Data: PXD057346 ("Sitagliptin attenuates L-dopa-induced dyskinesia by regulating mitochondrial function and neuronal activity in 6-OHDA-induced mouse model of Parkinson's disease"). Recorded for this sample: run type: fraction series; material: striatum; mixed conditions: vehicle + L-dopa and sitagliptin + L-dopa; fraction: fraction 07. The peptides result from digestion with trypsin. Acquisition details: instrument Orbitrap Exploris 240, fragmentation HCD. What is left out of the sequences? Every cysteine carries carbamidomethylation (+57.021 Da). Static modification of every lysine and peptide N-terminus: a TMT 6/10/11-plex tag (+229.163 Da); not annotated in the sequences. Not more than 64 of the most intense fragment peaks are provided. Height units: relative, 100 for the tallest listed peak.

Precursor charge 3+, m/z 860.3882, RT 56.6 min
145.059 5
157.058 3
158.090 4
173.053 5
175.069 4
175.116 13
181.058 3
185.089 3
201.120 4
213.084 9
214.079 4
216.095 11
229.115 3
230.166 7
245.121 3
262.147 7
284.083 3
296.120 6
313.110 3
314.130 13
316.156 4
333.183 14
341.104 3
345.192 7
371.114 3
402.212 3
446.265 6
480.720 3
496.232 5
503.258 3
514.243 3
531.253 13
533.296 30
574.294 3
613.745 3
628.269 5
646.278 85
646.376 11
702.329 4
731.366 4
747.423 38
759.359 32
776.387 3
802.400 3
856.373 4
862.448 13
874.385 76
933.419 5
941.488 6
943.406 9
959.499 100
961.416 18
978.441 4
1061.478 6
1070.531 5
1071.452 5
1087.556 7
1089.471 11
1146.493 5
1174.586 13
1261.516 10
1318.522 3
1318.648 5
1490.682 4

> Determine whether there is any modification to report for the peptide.
None to report.

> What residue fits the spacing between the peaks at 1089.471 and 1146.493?
The two peaks differ by 57.022; this matches glycine (G), residue mass 57.021.

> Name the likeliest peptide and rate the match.
1) DGEDLDSQGDGSSQPDTISIASR: secure

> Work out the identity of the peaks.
{"internal GS": 145.059, "internal SS-H2O": 157.058, "y1-NH3": 158.090, "internal GD": 173.053, "internal SS": 175.069, "y1": 175.116, "internal PD-CO": 185.089, "internal IS": 201.120, "internal PD": 213.084, "internal SQ": 216.095, "internal DL": 229.115, "intact tag": 230.166, "y2-NH3": 245.121, "y2": 262.147, "internal PDT-H2O": 296.120, "internal PDT": 314.130, "y3-NH3": 316.156, "y3": 333.183, "b1": 345.192, "b2": 402.212, "y4": 446.265, "a3": 503.258, "internal PDTIS": 514.243, "b3": 531.253, "y5": 533.296, "b4-H2O": 628.269, "b4": 646.278, "y6": 646.376, "a5": 731.366, "y7": 747.423, "b5": 759.359, "b6-H2O": 856.373, "y8": 862.448, "b6": 874.385, "a7": 933.419, "y9-H2O": 941.488, "b7-H2O": 943.406, "y9": 959.499, "b7": 961.416, "a8": 1061.478, "y10-NH3": 1070.531, "b8-H2O": 1071.452, "y10": 1087.556, "b8": 1089.471, "b9": 1146.493, "y11": 1174.586, "b10": 1261.516, "y13": 1318.648, "y15": 1490.682}

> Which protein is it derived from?
Triple functional domain protein (Trio, Q0KL02), residues 1621 to 1643.

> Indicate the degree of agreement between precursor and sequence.
Calc. m/z 860.4017, error -15.7 ppm.

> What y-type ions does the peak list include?
y1, y2, y3, y4, y5, y6, y7, y8, y9, y10, y11, y13 and y15.

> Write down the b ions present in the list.
b1, b2, b3, b4, b5, b6, b7, b8, b9 and b10.